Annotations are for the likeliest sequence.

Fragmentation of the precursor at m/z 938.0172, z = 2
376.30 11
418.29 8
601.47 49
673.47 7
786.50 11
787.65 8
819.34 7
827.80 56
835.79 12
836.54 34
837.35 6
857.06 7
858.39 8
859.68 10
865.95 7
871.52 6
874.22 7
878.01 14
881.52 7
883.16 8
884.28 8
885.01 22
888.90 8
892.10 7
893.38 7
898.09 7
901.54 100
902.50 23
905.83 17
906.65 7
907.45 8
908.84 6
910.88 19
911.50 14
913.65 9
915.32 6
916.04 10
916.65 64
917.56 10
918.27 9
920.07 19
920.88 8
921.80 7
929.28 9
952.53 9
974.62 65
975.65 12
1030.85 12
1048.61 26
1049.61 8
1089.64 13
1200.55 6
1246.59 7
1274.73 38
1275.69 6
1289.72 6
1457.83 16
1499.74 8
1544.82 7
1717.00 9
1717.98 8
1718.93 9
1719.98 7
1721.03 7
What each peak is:
y1: 376.30
b2: 418.29
y3: 601.47
b5: 673.47
b6: 786.50
b7: 901.54
b7 isotope: 902.50
p-18^2: 929.28
y6: 974.62
y6 isotope: 975.65
b8: 1048.61
b8 isotope: 1049.61
y7: 1089.64
b10: 1274.73
b10 isotope: 1275.69
y9: 1289.72
y11: 1457.83
b12: 1499.74
y12: 1544.82
Peptide: (tmt)-TSPASLDFPEPQK(tmt) - high, 99%
Modifications: a TMT 6/10/11-plex tag on the N-terminus and a TMT 6/10/11-plex tag on K13 | Cleavages seen: 9 of 12 | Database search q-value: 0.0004 | Source protein: Chromosome alignment-maintaining phosphoprotein 1 (Champ1, Q8K327) | Position in protein: 447-459 | Neutral mass: 1874.020 Da | Residues whose order the peaks leave open: P3-A4, P9-E10, P11-Q12

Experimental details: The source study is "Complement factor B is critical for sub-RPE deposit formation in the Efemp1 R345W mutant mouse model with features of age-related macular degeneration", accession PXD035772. Source organism: Mus musculus. The study tests whether alternative complement pathway factor B (Cfb) is needed for sub-RPE deposit formation in Efemp1 R345W knock-in mice, a model with features of age-related macular degeneration. Eye proteomes from aged mice of different genotypes were compared by TMT11 multiplexed quantitative proteomics. All runs are fractions of one pooled labelled sample. Protein digestion was performed with trypsin. Mass spectrometer Orbitrap Fusion Lumos, fragmentation CID. The fragment scans are low resolution (about ±0.5 m/z).